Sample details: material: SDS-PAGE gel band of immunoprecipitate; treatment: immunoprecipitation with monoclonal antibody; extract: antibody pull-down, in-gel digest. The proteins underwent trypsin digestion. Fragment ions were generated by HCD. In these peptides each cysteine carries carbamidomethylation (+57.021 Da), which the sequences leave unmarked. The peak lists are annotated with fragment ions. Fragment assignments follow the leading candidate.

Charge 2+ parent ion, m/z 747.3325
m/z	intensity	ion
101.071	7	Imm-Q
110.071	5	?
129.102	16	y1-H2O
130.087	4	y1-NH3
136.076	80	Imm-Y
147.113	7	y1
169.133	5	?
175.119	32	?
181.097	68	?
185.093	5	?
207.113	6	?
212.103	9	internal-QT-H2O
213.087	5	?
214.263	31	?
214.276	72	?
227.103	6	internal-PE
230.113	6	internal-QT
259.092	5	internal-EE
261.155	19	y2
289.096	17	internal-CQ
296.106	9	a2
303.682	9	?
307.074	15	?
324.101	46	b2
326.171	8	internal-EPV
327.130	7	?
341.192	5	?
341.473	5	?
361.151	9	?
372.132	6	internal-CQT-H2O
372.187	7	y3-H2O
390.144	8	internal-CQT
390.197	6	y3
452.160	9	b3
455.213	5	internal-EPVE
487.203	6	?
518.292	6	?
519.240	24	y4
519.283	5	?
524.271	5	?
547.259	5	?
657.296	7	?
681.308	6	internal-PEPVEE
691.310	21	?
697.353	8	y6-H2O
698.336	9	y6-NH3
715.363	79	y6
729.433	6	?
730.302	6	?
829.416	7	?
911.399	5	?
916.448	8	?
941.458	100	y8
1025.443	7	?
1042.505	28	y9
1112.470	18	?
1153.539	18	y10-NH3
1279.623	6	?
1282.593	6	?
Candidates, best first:
1. YCQTPEPVEENK	0.99
Mods: only the fixed ones; Elemental formula: C63H96N16O24S; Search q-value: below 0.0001; Measured neutral mass: 1492.650 Da